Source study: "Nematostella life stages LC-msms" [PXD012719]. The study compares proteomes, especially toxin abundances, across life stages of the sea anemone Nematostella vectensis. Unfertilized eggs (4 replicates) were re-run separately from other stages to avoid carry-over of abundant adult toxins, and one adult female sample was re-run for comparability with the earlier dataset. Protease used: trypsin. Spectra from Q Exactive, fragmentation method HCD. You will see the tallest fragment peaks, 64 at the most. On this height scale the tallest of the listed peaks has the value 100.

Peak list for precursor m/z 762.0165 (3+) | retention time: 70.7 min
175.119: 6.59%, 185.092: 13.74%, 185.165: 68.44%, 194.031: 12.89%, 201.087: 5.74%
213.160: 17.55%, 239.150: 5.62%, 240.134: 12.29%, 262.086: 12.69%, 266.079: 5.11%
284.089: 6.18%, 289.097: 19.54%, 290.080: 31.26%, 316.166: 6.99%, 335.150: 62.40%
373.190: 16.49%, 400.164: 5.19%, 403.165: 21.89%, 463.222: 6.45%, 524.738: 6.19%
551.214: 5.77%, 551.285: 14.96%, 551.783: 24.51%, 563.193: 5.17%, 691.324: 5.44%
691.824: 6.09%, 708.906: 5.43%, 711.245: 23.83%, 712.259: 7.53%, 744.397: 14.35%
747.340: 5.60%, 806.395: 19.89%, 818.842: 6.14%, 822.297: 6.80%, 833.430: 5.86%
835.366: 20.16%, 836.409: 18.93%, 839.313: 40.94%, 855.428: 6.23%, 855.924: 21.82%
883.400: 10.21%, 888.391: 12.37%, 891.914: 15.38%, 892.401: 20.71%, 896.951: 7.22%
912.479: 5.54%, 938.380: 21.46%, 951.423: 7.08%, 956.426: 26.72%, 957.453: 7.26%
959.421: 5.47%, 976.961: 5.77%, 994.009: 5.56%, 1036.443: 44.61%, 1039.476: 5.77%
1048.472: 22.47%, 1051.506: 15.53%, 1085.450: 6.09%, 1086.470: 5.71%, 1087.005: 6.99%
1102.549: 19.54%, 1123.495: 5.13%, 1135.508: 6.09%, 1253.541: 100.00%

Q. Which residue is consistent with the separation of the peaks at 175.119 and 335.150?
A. The gap comes to 160.031. The residue that fits is cysteine (C) with carbamidomethylation, residue mass 160.031.

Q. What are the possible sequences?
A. LVC[Carbamidomethyl]ELC[Carbamidomethyl]QKPAFVQC[Carbamidomethyl]TDC[Carbamidomethyl]R (99%)

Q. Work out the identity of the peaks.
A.
y1 175.12
y2 335.15
y6 839.31
y7 938.38
y8 1085.45
y10 1253.54
y11++ 691.32
y13++ 835.37
y14++ 891.91
y15++ 956.43
y16++ 1036.44
b2 213.16
b3 373.19
y14-NH3++ 883.40
a2 185.17
int(C[Carbamidomethyl]T) 262.09
int(C[Carbamidomethyl]Q) 289.10
int(C[Carbamidomethyl]E) 290.08
int(PAF) 316.17
int(C[Carbamidomethyl]EL) 403.17
int(C[Carbamidomethyl]ELC[Carbamidomethyl]) 563.19
y11++ isotope 691.82

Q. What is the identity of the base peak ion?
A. For m/z 1253.541, the assignment is y10: the last 10 residues (PAFVQCTDCR), charge 1+.

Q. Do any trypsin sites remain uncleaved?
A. No missed sites.